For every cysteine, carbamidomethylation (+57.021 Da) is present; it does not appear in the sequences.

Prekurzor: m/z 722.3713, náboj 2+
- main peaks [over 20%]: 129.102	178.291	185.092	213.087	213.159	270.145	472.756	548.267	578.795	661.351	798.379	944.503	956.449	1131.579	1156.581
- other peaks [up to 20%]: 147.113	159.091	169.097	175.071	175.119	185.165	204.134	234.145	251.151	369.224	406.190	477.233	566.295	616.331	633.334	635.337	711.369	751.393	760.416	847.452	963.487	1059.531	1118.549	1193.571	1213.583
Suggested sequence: SSLPDPSVLAAGDSK
Estimated confidence: 99%
Molecular formula: C61H102N16O24; Theoretical neutral mass: 1442.7253 Da; Error: +1.9 ppm; Matched intensity: 70%; Bond coverage: 12 of 14; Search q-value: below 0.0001; Source protein: Piwi-like protein 2 (Piwil2, Q8CDG1); Residues: 116-130; Species: Mus musculus; Precursor neutral mass: 1442.728 Da
Ion assignments: y1-H2O = 129.102, y1 = 147.113, b2 = 175.071, int(PS) = 185.092, int(VL-CO) = 185.165, int(PD) = 213.087, int(VL) = 213.159, y2 = 234.145, b3-H2O = 270.145, y4 = 406.190, y10^2+ = 472.756, y5 = 477.233, y6 = 548.267, y12^2+ = 578.795, y13^2+ = 635.337, y7 = 661.351, y8 = 760.416, y9 = 847.452, y10 = 944.503, y11 = 1059.531, y12 = 1156.581

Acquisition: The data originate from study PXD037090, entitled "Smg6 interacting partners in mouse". Material from Mus musculus was analysed. Sample details: material: chromatoid body from testis; genotype: Smg6 germ-cell conditional knockout (Ngn3-Cre); extract: DDX4 immunoprecipitation (chromatoid body isolation). Digestion of the proteins employed trypsin. Fragment spectra were generated by HCD and measured on LTQ Orbitrap Elite.